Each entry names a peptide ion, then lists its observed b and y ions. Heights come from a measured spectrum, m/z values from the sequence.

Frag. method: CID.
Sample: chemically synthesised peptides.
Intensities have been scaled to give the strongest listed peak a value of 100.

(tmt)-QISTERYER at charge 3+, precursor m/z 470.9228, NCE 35
175.119, 23 y(1)
304.162, 9 y(2)
312.167, 24 y(4)^2
358.229, 36 b(1)
376.688, 5 y(5)^2
427.212, 4 y(6)^2
467.225, 1 y(3)
527.270, 11 y(8)^2
554.303, 11 b(7)^2
558.345, 11 b(3)
618.825, 100 b(8)^2
623.326, 2 y(4)
659.393, 5 b(4)
788.435, 11 b(5)

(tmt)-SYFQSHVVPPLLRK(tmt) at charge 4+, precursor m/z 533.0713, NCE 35
317.202, 1 b(1)
318.222, 2 y(6)^3
376.276, 8 y(1)
379.776, 2 y(4)^2
428.303, 2 y(5)^2
429.954, 30 y(9)^3
458.964, 15 y(10)^3
476.829, 100 y(6)^2
480.266, 10 b(2)
490.245, 56 b(6)^2
501.650, 3 y(11)^3
539.780, 16 b(7)^2
550.673, 2 y(12)^3
575.897, 67 y(8)^2
585.337, 6 b(13)^3
589.314, 23 b(8)^2
605.028, 1 y(13)^3
627.334, 15 b(3)
637.840, 2 b(9)^2
644.427, 23 y(9)^2
645.461, 4 y(3)
687.943, 10 y(10)^2
742.909, 1 b(11)^2
755.393, 18 b(4)
825.506, 6 y(12)^2
842.425, 19 b(5)
855.598, 1 y(5)
952.651, 4 y(6)

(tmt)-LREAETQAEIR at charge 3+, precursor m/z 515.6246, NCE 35
175.119, 5 y(1)
288.203, 37 y(2)
314.703, 1 b(3)^2
414.742, 6 b(5)^2
465.266, 1 b(6)^2
488.283, 4 y(4)
529.296, 8 b(7)^2
564.814, 15 b(8)^2
616.341, 3 y(5)
629.335, 100 b(9)^2
685.878, 9 b(10)^2
717.389, 4 y(6)
828.478, 1 b(5)

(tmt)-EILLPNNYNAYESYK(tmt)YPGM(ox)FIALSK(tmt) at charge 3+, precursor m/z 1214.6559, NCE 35
359.213, 11 b(1)
376.276, 6 y(1)
463.308, 6 y(2)
472.297, 33 b(2)
576.392, 11 y(3)
585.381, 50 b(3)
647.429, 11 y(4)
698.465, 83 b(4)
760.513, 6 y(5)
865.010, 6 y(11)^2
909.561, 11 b(6)
946.541, 6 y(12)^2
990.057, 22 y(13)^2
1023.604, 11 b(7)
1054.617, 11 y(7)
1111.638, 11 y(8)
1136.107, 44 b(15)^2
1171.629, 22 y(16)^2
1186.667, 39 b(8)
1217.638, 6 b(16)^2
1300.710, 6 b(9)
1310.182, 6 y(18)^2
1368.193, 11 b(19)^2
1371.747, 28 b(10)
1424.225, 6 y(20)^2
1441.727, 89 b(20)^2
1472.751, 100 y(21)^2
1498.269, 17 b(21)^2
1529.293, 17 y(22)^2
1533.788, 11 b(22)^2
1534.810, 11 b(11)
1585.835, 39 y(23)^2
1590.330, 11 b(23)^2
1633.846, 11 b(24)^2
1663.853, 17 b(12)
1729.012, 6 y(11)
1913.948, 6 b(14)

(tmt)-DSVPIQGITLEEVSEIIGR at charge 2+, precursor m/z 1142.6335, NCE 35
345.197, 14 b(1)
432.229, 22 b(2)
458.309, 4 y(4)
531.298, 42 b(3)
587.351, 2 y(5)
628.350, 4 b(4)
674.383, 6 y(6)
741.434, 10 b(5)
773.452, 13 y(7)
869.493, 16 b(6)
877.488, 2 y(16)^2
902.494, 15 y(8)
926.514, 8 b(7)
970.539, 1 y(18)^2
1031.537, 13 y(9)
1039.599, 15 b(8)
1144.621, 1 y(10)
1245.668, 30 y(11)
1253.730, 4 b(10)
1358.753, 5 y(12)
1382.773, 8 b(11)
1415.774, 27 y(13)
1511.815, 8 b(12)
1543.833, 13 y(14)
1610.884, 4 b(13)
1656.917, 4 y(15)
1697.916, 1 b(14)
1753.969, 100 y(16)
1826.958, 4 b(15)
1853.038, 4 y(17)
1940.043, 33 b(16)

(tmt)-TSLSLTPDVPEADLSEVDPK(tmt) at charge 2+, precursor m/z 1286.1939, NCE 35
376.276, 3 y(1)
418.250, 3 b(2)
473.328, 100 y(2)
531.334, 7 b(3)
588.355, 6 y(3)
618.366, 14 b(4)
687.424, 2 y(4)
714.875, 2 y(11)^2
731.450, 16 b(5)
816.466, 2 y(5)
832.498, 51 b(6)
903.498, 3 y(6)
1016.583, 15 y(7)
1044.578, 46 b(8)
1131.609, 3 y(8)
1143.646, 32 b(9)
1202.647, 5 y(9)
1331.689, 1 y(10)
1369.741, 6 b(11)
1428.742, 31 y(11)
1440.778, 2 b(12)
1527.810, 31 y(12)
1555.805, 18 b(13)
1642.837, 2 y(13)
1668.889, 4 b(14)
1739.890, 40 y(14)
1755.921, 2 b(15)
1840.938, 10 y(15)
1884.964, 5 b(16)
1954.022, 2 y(16)
1984.032, 8 b(17)

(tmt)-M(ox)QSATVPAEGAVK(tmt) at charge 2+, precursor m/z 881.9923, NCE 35
376.276, 14 y(1)
377.206, 3 b(1)
475.344, 6 y(2)
500.305, 1 y(8)^2
505.264, 2 b(2)
546.381, 2 y(3)
592.296, 3 b(3)
603.403, 20 y(4)
663.333, 5 b(4)
732.445, 5 y(5)
764.381, 11 b(5)
803.482, 3 y(6)
863.449, 28 b(6)
900.535, 100 y(7)
999.604, 12 y(8)
1031.539, 2 b(8)
1100.651, 13 y(9)
1160.582, 7 b(9)
1171.688, 7 y(10)
1258.720, 7 y(11)
1288.641, 3 b(11)
1386.779, 5 y(12)
1387.709, 7 b(12)

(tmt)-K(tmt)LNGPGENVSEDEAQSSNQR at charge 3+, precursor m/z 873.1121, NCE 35
294.218, 3 b(1)^2
303.178, 2 y(2)
350.760, 3 b(2)^2
407.781, 14 b(3)^2
417.220, 4 y(3)
436.292, 9 b(4)^2
484.818, 2 b(5)^2
504.252, 11 y(4)
513.329, 11 b(6)^2
577.850, 57 b(7)^2
587.428, 16 b(1)
591.284, 27 y(5)
625.766, 7 y(11)^2
634.872, 100 b(8)^2
675.300, 8 y(12)^2
684.406, 77 b(9)^2
700.512, 8 b(2)
719.343, 41 y(6)
727.922, 31 b(10)^2
732.321, 1 y(13)^2
790.380, 41 y(7)
792.443, 34 b(11)^2
796.843, 1 y(14)^2
814.555, 26 b(3)
825.354, 4 y(15)^2
849.957, 100 b(12)^2
902.391, 10 y(17)^2
914.478, 47 b(13)^2
919.423, 59 y(8)
949.997, 28 b(14)^2
959.412, 2 y(18)^2
1014.026, 30 b(15)^2
1025.651, 3 b(6)
1034.450, 37 y(9)
1057.542, 9 b(16)^2
1101.058, 2 b(17)^2
1154.693, 9 b(7)
1158.079, 5 b(18)^2
1163.492, 20 y(10)
1222.109, 15 b(19)^2
1250.524, 73 y(11)
1268.736, 4 b(8)
1349.593, 13 y(12)
1367.805, 4 b(9)
1463.636, 11 y(13)
1592.678, 1 y(14)
1649.700, 2 y(15)
1746.753, 3 y(16)
1803.774, 4 y(17)